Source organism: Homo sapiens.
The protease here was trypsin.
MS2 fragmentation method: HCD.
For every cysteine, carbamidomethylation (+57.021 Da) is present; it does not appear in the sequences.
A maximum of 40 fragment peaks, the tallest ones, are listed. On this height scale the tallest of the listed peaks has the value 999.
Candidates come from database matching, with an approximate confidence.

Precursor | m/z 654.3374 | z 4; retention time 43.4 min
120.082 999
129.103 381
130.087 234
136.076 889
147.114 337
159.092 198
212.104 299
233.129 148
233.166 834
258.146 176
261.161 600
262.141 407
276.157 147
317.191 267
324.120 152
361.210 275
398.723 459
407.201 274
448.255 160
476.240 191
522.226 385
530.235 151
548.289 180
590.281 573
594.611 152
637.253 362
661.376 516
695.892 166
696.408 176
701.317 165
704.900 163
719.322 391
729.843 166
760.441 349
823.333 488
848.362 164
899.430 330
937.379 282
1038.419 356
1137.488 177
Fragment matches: 147.11 y1 +K, 276.16 y2 +E, 407.20 y3 +M, 522.23 y4 +D, 637.25 y5 +D, 823.33 y6 +W, 937.38 y7 +N, 1038.42 y8 +T, 1137.49 y9 +V, 129.10 y1-H2O, 130.09 y1-NH3, 258.15 y2-H2O, 136.08 imm Y, 159.09 imm W
Candidates, best first:
  (ac)-GILTLKYPIEHGIVTNWDDMEK [90%]
Chemical formula: C119H184N28O36S; Monoisotopic mass: 2613.3149 Da; Explained intensity: 36%; Stretches of unproven order: G1-I13
Likely also present: FLVEKILVNHQSFPNEENDVDK, charge 4, m/z 654.33; its peaks: 261.16 b2, 262.14 y2, 361.21 y3, 476.24 y4, 590.28 y5, 719.32 y6, 848.36 y7